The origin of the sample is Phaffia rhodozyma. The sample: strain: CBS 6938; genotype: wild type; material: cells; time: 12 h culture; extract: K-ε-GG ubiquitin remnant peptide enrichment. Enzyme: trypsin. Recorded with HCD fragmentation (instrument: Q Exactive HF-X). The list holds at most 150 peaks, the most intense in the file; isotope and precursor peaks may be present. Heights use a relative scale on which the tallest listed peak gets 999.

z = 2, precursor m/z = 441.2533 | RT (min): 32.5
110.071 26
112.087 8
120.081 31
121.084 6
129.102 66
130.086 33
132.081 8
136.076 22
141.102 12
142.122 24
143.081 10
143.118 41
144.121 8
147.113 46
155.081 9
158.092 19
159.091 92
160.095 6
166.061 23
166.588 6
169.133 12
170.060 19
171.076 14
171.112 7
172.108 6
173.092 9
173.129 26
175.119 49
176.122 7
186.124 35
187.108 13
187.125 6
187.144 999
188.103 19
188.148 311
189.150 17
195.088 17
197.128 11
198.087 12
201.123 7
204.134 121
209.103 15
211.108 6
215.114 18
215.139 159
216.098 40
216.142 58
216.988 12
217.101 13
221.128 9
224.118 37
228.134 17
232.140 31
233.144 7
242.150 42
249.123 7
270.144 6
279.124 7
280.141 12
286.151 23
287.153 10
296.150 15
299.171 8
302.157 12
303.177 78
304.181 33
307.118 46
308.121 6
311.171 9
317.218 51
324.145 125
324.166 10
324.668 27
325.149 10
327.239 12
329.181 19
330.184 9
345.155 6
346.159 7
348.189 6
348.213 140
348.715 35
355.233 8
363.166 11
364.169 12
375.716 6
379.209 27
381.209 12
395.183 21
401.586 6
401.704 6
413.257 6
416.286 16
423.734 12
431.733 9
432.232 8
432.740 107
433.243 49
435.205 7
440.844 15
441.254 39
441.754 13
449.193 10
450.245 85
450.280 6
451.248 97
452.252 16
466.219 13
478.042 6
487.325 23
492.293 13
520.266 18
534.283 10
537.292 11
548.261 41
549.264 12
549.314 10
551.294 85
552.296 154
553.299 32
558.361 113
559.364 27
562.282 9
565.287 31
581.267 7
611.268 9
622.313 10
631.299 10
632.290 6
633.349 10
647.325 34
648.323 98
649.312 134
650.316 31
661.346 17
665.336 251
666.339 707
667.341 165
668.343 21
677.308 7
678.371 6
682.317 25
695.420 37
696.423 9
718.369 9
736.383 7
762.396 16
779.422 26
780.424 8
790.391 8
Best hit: WHAAVIGK
Est. probability: 0.99
Mods: none | Molecular formula: C42H64N12O9 | Precursor mass error: +0.1 ppm | Bond coverage: 7 of 7 | Protein match: Vigilin (A0A0F7SKU2) | Taxon: Phaffia rhodozyma | Neutral mass: 880.492 Da
Annotation:
110.07  immonium H
129.10  y1-H2O
130.09  y1-NH3
147.11  y1
159.09  immonium W
160.10  immonium W isotope
186.12  y2-H2O
187.11  y2-NH3
187.13  y2-H2O isotope
204.13  y2
242.15  internal-AAV
280.14  internal-HAA
296.15  a2
317.22  y3
324.15  b2
325.15  b2 isotope
348.21  y7 2+
348.72  y7 2+ isotope
355.23  internal-AAVI
379.21  internal-HAAV
395.18  b3
416.29  y4
432.74  prec-NH3 2+
433.24  prec-NH3 2+ isotope
441.25  prec 2+
441.75  prec 2+ isotope
466.22  b4
487.33  y5
537.29  a5
558.36  y6
559.36  y6 isotope
565.29  b5
678.37  b6
695.42  y7
696.42  y7 isotope